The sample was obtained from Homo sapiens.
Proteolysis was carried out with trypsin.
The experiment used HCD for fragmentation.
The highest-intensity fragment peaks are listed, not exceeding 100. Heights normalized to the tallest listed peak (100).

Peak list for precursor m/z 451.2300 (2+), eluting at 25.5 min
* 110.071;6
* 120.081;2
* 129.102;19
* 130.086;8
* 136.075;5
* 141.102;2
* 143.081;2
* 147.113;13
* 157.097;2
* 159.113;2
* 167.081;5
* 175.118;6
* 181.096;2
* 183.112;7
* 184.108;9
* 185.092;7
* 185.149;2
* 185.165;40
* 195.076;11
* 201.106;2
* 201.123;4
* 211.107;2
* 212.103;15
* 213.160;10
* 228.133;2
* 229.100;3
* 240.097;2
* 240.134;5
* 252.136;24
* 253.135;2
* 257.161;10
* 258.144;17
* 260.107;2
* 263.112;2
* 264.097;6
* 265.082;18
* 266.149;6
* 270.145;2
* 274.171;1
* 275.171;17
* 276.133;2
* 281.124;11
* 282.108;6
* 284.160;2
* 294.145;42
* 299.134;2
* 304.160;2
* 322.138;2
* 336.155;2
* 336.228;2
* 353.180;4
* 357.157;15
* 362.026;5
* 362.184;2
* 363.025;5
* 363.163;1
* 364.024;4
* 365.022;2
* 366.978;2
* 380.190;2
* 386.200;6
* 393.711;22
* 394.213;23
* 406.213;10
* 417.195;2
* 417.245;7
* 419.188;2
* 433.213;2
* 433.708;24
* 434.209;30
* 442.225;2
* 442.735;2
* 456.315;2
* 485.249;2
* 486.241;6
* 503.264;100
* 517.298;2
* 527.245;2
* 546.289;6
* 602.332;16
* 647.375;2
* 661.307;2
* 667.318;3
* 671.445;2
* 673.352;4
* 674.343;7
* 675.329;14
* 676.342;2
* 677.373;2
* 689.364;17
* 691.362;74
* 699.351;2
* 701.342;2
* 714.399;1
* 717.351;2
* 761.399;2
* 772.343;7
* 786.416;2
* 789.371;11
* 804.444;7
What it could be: {"NPSVPMQK as its M+1 isotope": 0.90}
Modifications: none
Calculated monoisotopic mass: 899.4535 Da
Intensity explained: 45%
Backbone bonds with an ion: 7 of 7
Organism: Homo sapiens
Order not shown by the fragments: none
Fragment assignments: y1-H2O 129.102; y1-NH3 130.086; y1 147.113; a2 184.108; b2-NH3 195.076; b2 212.103; y4^2+ 252.136; y2-H2O 257.161; y2-NH3 258.144; internal PSV-H2O 266.149; y2 275.171; b3-H2O 281.124; b3-NH3 282.108; internal PSV 284.160; b3 299.134; internal PMQ 357.157; b4-H2O 380.190; y7^2+ 393.711; y7^2+ iso1 394.213; y3 406.213; parent-NH3^2+ 442.225; y4-NH3 486.241; y4 503.264; y5 602.332; y6 689.364; y7 786.416